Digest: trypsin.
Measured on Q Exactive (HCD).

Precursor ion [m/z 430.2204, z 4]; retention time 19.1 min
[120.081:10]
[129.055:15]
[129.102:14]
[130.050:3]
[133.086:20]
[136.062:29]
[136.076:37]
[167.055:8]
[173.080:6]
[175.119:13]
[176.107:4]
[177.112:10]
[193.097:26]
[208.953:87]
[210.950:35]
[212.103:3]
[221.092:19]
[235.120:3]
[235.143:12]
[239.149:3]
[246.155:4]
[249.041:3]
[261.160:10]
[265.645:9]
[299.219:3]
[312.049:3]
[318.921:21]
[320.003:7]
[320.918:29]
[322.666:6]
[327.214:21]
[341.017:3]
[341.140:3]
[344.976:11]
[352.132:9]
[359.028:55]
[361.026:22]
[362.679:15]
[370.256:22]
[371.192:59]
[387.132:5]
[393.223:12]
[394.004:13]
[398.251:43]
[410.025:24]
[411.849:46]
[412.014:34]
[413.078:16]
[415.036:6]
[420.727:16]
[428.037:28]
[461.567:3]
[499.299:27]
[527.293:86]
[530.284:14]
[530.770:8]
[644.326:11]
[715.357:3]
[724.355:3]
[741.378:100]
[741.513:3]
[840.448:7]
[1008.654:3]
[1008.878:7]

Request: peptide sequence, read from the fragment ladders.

For precursor m/z 430.2204 and charge 4+: neutral mass 1716.852 Da.

y series, read from the C-terminus, starting from water plus a proton (19.018):
y1 175.119: +156.101 = R
y2 246.155: +71.036 = A
y3 393.223: +147.068 = F
y4 530.284: +137.061 = H
y5 644.326: +114.042 = N
y6 741.378: +97.052 = P
y7 840.448: +99.070 = V
MH+ minus the last y ion: 877.41 = residues left unassigned

Series: b; read from: N-terminus; start: a proton (1.007):
b ion 327.214: +326.207 = residues left unassigned
b ion 398.251: +71.037 = A
b ion 527.293: +129.042 = E
b ion 715.357: +188.064 = possibly G + M, or S + T

The complement of y 840.448 lies 163.06 from b 715.357: Y

Partial sequence: <gap 326.207>AE<gap 188.064>YVPNHFAR.

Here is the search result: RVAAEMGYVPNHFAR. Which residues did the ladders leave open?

326.207 Da is RVA, whose residues add up to 326.207.
188.064 Da is MG, whose residues add up to 188.062.
The peptide's calculated mass is 1716.852 Da.

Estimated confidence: near certain
Fragment matches: {"y6": 741.378, "b5": 527.293, "y6++": 371.192, "b4": 398.251, "immonium Y": 136.076, "a5": 499.299, "internal-GY-CO": 193.097, "a4": 370.256, "b3": 327.214, "internal-GY": 221.092, "y7++": 420.727, "y6-NH3++": 362.679, "y4": 530.284, "y1": 175.119, "y3": 393.223, "y5": 644.326, "b2-NH3++": 120.081, "internal-MGY": 352.132, "y4++": 265.645, "y9++": 530.770, "y7": 840.448, "y5++": 322.666, "y2": 246.155, "b7": 715.357, "b2-NH3": 239.149, "y6-NH3": 724.355, "internal-PN": 212.103, "a3": 299.219}